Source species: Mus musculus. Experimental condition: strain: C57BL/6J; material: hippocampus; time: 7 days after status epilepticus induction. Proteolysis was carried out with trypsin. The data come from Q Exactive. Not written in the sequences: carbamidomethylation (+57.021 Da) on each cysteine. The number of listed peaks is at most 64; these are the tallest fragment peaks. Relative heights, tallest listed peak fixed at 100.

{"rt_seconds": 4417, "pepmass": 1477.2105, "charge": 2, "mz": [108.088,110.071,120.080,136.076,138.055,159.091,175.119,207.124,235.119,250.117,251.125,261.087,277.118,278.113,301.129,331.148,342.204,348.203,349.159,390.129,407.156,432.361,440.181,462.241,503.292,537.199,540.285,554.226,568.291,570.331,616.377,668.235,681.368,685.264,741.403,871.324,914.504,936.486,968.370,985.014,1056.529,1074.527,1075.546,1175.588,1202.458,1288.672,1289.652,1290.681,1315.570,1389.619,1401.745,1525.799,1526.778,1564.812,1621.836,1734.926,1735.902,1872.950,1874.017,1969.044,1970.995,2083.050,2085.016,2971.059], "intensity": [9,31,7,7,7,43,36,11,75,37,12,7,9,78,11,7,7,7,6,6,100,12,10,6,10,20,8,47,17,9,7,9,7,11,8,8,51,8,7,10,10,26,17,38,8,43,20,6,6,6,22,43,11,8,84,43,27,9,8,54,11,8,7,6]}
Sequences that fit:
1. NYEFMWNPHLGYILTCPSNLGTGLR (very high, 99%)
Formula: C134H197N35O37S2; Calculated monoisotopic mass: 2952.4051 Da; Precursor error: +0.5 ppm; Intensity explained: 80%; From protein: Creatine kinase B-type (Ckb, Q04447); Residues the ladder does not order: N1-Y2, P17-N19, G21-L24
Ions assigned: [(110.07, "Imm-H"), (120.08, "Imm-F"), (136.08, "Imm-Y"), (159.09, "Imm-W"), (175.12, "y1"), (207.12, "int(PH-CO)"), (235.12, "int(PH)"), (250.12, "a2"), (261.09, "b2-NH3"), (277.12, "int(EF)"), (278.11, "b2"), (301.13, "int(WN)"), (348.20, "int(PHL)"), (349.16, "int(NPH)"), (390.13, "b3-NH3"), (407.16, "b3"), (440.18, "int(YEF)"), (503.29, "y5"), (537.20, "b4-NH3"), (554.23, "b4"), (568.29, "int(PHLGY)"), (616.38, "y6"), (668.24, "b5-NH3"), (681.37, "int(PHLGYI)"), (685.26, "b5"), (914.50, "y9"), (936.49, "y17^2"), (968.37, "b7-NH3"), (985.01, "y18^2"), (1056.53, "y10-H2O"), (1074.53, "y10"), (1175.59, "y11"), (1202.46, "b9-NH3"), (1288.67, "y12"), (1315.57, "b10-NH3"), (1389.62, "b11"), (1401.75, "y13"), (1564.81, "y14"), (1621.84, "y15"), (1734.93, "y16"), (1969.04, "y18"), (2083.05, "y19")]